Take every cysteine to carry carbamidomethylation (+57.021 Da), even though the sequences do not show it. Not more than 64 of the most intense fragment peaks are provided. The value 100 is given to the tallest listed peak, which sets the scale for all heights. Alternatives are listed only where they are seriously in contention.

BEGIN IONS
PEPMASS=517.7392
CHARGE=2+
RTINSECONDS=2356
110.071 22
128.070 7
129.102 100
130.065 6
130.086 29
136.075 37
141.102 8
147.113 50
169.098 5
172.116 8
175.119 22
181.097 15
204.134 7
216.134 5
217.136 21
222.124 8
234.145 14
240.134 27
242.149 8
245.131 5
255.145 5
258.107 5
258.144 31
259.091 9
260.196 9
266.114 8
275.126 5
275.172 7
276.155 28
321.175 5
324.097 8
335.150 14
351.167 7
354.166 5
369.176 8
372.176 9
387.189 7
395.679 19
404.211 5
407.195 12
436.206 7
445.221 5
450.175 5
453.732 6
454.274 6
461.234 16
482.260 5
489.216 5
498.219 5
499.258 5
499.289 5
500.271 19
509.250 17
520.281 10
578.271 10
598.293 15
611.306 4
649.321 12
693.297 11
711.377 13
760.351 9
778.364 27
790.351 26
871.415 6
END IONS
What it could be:
1. YCLHGEAGK (99%)
Modifications: only the fixed ones
Theoretical neutral mass: 1033.4651 Da
Precursor error: -1.2 ppm
Intensity explained: 42%
Bond coverage: 8 of 8
Species: Mus musculus
Order not fixed by the main ion series: none
Assigned peaks: 110.071 -> imm H | 129.102 -> y1-H2O | 130.086 -> y1-NH3 | 136.075 -> imm Y | 147.113 -> y1 | 204.134 -> y2 | 258.107 -> internal-GEA | 258.144 -> y3-NH3 | 275.172 -> y3 | 324.097 -> b2 | 387.189 -> y4-NH3 | 404.211 -> y4 | 436.206 -> y8^2+ | 461.234 -> y5 | 598.293 -> y6 | 711.377 -> y7 | 871.415 -> y8
Likely co-fragmented peptide: MLPDKDCR, charge 2, m/z 517.74; its peaks: 175.119 -> y1 | 245.131 -> b2 | 335.150 -> y2 | 450.175 -> y3 | 578.271 -> y4 | 693.297 -> y5 | 790.351 -> y6

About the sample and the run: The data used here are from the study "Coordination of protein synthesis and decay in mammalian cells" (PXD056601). Source organism: Mus musculus. Enzymatic digestion was performed using trypsin. Recorded with HCD fragmentation (instrument: Orbitrap Exploris 480).